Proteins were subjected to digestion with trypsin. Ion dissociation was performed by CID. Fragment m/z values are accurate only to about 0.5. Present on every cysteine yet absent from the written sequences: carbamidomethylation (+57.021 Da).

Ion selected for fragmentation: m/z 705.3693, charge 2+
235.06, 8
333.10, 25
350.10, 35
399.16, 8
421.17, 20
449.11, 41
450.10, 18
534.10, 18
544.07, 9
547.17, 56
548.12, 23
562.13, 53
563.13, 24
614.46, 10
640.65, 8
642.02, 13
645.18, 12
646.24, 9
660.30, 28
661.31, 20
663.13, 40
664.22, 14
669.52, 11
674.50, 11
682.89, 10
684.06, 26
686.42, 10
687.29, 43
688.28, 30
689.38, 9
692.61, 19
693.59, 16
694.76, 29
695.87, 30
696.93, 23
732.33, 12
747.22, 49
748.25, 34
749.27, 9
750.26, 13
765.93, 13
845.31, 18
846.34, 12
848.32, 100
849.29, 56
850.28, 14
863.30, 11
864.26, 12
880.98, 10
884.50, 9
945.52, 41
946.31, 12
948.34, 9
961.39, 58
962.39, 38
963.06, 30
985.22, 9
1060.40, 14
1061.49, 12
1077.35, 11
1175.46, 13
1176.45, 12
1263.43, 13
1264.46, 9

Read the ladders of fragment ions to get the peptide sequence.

Precursor m/z 705.3693, charge 2+, neutral mass 1408.724 Da.

Take water plus a proton (19.018) as the start and read the y series from the C-terminus:
y2 333.10: +314.08 = a gap consistent with K/Q + W
y4 547.17: +214.07 = a gap consistent with D + V, or L/I + T
y5 660.30: +113.13 = L/I
y6 747.22: +86.92 = S
y7 848.32: +101.10 = T
y8 961.39: +113.07 = L/I
y9 1060.40: +99.01 = V
y10 1175.46: +115.06 = D
Subtracting the last y ion from MH+: 234.27 = a gap consistent with A + Y, or F + S, or H + P, or M(+15.99) + S

b ions, from the N-terminus, starting at a proton (1.007):
b2 235.06: +234.05 = a gap consistent with A + Y, or F + S, or H + P, or M(+15.99) + S
b3 350.10: +115.04 = D
b4 449.11: +99.01 = V
b5 562.13: +113.02 = L/I
b6 663.13: +101.00 = T
b7 750.26: +87.13 = S
b8 863.30: +113.04 = L/I
b10 1077.35: +214.05 = a gap consistent with D + V, or L/I + T
b11 1263.43: +186.08 = W
From the last b ion to the whole peptide (MH+ - H2O): 128.29 = K/Q

Result: <234.05>DVLTSL<214.05>W(K/Q), incomplete where a mass is shown. L = Leu or Ile.

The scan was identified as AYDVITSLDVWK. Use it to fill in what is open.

AY weighs 234.100, for the gap of 234.05.
DV weighs 214.095, for the gap of 214.05.
Whole peptide: calculated 1408.724 Da, measured 1408.724.

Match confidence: high, 99%
Peak annotations: b2 (235.06); y2 (333.10); b3 (350.10); a4 (421.17); b4 (449.11); a5 (534.10); b5-H2O (544.07); y4 (547.17); y4 M+1 (548.12); b5 (562.13); b5 M+1 (563.13); b6-H2O (645.18); y5 (660.30); b6 (663.13); b6 M+1 (664.22); b7-H2O (732.33); y6 (747.22); b7 (750.26); b8-H2O (845.31); b8-H2O M+1 (846.34); y7 (848.32); y7 M+1 (849.29); b8 (863.30); y8 (961.39); y8 M+1 (962.39); y9 (1060.40); y9 M+1 (1061.49); b10 (1077.35); y10 (1175.46); b11 (1263.43); b11 M+1 (1264.46)